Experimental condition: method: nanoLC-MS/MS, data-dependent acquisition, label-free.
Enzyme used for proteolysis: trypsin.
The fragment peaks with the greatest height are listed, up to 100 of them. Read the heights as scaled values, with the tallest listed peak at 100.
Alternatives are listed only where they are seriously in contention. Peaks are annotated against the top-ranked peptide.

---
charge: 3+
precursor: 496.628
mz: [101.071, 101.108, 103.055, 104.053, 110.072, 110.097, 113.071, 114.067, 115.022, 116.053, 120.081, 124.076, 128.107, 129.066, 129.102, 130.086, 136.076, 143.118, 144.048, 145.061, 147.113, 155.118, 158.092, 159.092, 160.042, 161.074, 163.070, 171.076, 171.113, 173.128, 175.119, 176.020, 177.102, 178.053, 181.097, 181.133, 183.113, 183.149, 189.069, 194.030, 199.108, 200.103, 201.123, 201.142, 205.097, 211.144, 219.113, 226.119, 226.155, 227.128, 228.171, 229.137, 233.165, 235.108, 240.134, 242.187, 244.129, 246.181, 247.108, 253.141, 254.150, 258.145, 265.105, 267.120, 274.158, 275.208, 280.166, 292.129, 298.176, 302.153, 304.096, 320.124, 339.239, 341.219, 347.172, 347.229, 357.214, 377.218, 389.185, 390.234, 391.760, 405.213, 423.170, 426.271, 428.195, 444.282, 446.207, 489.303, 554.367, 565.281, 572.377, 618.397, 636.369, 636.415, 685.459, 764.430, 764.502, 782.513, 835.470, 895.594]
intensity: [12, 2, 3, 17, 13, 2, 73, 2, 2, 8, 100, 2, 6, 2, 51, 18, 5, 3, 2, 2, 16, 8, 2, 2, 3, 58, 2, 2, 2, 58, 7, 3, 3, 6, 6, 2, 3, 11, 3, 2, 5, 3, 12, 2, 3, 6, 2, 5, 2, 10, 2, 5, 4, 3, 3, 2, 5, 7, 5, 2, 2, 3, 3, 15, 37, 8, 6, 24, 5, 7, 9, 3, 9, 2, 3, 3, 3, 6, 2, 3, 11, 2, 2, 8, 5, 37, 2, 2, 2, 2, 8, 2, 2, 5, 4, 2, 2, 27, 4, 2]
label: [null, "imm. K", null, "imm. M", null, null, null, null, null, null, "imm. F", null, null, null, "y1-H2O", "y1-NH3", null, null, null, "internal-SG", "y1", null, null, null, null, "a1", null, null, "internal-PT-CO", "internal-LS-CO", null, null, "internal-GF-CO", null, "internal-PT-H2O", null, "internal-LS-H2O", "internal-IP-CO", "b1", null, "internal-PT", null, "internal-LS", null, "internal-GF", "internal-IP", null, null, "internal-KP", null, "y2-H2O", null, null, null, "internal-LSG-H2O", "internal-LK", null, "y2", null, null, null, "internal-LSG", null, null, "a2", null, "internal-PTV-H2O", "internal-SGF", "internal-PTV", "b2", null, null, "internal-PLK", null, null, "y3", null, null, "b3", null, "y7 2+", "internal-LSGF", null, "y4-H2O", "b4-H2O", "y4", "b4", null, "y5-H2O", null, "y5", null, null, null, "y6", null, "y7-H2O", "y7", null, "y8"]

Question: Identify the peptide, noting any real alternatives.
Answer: (cam)-MLSGFIPLKPTVK
How sure: 0.85
Alternative assignments: something unlisted 0.15

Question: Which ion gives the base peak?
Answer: mz=120.081; ion=imm. F; description=the immonium ion of phenylalanine

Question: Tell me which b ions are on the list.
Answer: b1, b2, b3 and b4.

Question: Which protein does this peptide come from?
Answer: Alpha-1-inhibitor 3 (A1i3, P14046), residues 1388 to 1400 (other genes whose proteins hold it: 7).